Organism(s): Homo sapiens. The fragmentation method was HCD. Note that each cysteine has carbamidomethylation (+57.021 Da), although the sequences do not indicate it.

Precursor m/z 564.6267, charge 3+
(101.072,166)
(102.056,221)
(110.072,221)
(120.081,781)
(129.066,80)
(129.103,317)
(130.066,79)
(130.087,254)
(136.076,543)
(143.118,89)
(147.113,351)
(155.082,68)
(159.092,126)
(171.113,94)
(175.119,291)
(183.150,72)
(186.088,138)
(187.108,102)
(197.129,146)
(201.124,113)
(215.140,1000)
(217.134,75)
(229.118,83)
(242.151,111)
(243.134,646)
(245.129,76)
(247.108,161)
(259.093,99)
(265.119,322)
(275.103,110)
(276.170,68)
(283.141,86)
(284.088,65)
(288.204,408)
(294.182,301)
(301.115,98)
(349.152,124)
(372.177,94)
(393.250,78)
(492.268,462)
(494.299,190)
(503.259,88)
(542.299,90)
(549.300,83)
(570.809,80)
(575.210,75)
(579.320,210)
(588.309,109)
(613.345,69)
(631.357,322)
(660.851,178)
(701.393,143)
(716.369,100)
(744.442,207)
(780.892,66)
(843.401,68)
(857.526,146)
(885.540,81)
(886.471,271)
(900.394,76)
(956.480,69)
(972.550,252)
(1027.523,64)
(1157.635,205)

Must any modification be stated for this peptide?
No reportable modification.

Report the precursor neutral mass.
Neutral mass = 3 × (m/z − 1.00728) = 1690.858 Da.

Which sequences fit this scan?
LEEYGQDLLHTVFK - 99%

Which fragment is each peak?
101.072 = imm Q | 102.056 = imm E | 110.072 = imm H | 120.081 = imm F | 129.103 = y_1-H2O | 130.087 = y_1-NH3 | 136.076 = imm Y | 147.113 = y_1 | 186.088 = int(GQ) | 197.129 = y_3^2 | 201.124 = int(TV) | 215.140 = a_2 | 229.118 = int(DL) | 243.134 = b_2 | 259.093 = int(EE) | 276.170 = y_2-H2O | 294.182 = y_2 | 301.115 = int(GQD) | 349.152 = int(YGQ) | 372.177 = b_3 | 393.250 = y_3 | 494.299 = y_4 | 542.299 = y_9-NH3^2 | 570.809 = y_10-NH3^2 | 579.320 = y_10^2 | 613.345 = y_5-H2O | 631.357 = y_5 | 660.851 = y_11^2 | 716.369 = y_12-H2O^2 | 744.442 = y_6 | 780.892 = y_13-H2O^2 | 857.526 = y_7 | 972.550 = y_8 | 1157.635 = y_10

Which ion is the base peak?
The ion observed at m/z 215.140 is a_2. It represents the first 2 residues (LE), charge 1+, minus CO.